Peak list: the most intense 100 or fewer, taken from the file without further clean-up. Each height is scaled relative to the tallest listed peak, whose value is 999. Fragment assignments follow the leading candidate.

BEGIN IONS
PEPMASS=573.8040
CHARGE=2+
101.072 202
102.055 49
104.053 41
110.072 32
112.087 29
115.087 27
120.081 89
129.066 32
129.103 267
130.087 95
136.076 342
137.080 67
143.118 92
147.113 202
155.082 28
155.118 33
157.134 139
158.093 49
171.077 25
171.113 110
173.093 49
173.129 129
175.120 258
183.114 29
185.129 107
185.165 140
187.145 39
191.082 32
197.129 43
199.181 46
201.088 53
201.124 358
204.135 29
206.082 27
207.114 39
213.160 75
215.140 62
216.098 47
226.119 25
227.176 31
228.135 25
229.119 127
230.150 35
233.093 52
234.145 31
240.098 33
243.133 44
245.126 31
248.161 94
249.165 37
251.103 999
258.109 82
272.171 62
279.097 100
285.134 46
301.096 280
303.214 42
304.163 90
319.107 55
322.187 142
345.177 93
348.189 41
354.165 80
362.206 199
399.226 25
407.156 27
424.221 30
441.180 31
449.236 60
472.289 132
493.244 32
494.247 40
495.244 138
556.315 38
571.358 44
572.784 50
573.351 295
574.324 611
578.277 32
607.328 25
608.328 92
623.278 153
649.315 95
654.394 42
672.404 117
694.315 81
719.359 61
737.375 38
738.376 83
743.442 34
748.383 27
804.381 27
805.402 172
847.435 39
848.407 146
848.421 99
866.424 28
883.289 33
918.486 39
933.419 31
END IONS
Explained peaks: 147.113 = y1 | 204.135 = y2 | 348.189 = y4 | 449.236 = y5 | 578.277 = y6 | 649.315 = y7 | 748.383 = y8 | 805.402 = y9 | 918.486 = y10 | 229.119 = b2 | 399.226 = b4 | 129.103 = y1-18 | 130.087 = y1-17 | 201.124 = a2 | 102.055 = immonium E
Proposed sequence: DIIGVAETGSGK (confidence 99%)
PTMs: none | Elemental formula: C48H83N13O19 | Explained intensity: 17% | Bond coverage: 9 of 11 | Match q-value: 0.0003 | Protein match: Probable ATP-dependent RNA helicase DDX23 (DDX23, Q9BUQ8) | Organism: Homo sapiens | Residues whose order the peaks leave open: D1-I2, G9-S10

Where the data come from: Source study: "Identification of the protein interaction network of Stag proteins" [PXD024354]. Organism of origin: Homo sapiens. Sample details: strain: HCT116 RAD21-mAID-mClover OsTIR1; material: chromatin-bound protein immunoprecipitate. Protein cleavage by trypsin. Recorded on Q Exactive. Fragment m/z values are singly charged equivalents where a charge could be assigned, and as recorded otherwise.